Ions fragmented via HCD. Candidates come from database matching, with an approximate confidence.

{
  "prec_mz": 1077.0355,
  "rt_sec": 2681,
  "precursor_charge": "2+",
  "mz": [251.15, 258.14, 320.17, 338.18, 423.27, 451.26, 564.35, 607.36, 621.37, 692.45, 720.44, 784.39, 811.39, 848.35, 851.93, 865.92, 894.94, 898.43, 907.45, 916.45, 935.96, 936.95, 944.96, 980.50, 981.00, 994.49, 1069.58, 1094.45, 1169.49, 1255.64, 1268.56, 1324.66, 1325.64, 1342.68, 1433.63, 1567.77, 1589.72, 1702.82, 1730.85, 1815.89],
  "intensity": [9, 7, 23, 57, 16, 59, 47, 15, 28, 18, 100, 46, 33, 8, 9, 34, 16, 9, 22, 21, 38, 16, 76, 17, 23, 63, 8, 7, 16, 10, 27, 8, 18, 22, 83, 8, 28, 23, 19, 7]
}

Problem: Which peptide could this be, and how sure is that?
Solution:
* ISHLLGVPHDGESPQYTGVF [0.99]

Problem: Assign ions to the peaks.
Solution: 720.44 is b7, 1433.63 is y13, 944.96 is b18^2, 994.49 is b19^2, 451.26 is b4, 338.18 is b3, 564.35 is b5, 784.39 is b15^2, 935.96 is b18-18^2, 865.92 is b16^2, 811.39 is y7, 621.37 is b6, 1589.72 is y15, 320.17 is b3-18, 1702.82 is y16, 1342.68 is b13, 907.45 is b17-18^2, 916.45 is b17^2, 1730.85 is b16, 692.45 is a7, 423.27 is a4, 1255.64 is b12, 898.43 is y8, 251.15 is internal HL, 1069.58 is b10, 1567.77 is b15, 1324.66 is b13-18, 258.14 is internal TGV, 1815.89 is y17

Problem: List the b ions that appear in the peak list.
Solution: b3, b4, b5, b6, b7, b10, b12, b13, b15, b16, b17, b18 and b19.

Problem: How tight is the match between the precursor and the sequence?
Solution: Calculation gives m/z 1077.0367, hence an error of -1.1 ppm.

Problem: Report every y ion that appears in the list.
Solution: y7, y8, y13, y15, y16 and y17.

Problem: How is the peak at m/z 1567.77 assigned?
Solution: Peak at m/z 1567.77, assigned b15: the first 15 residues (ISHLLGVPHDGESPQ), charge 1+.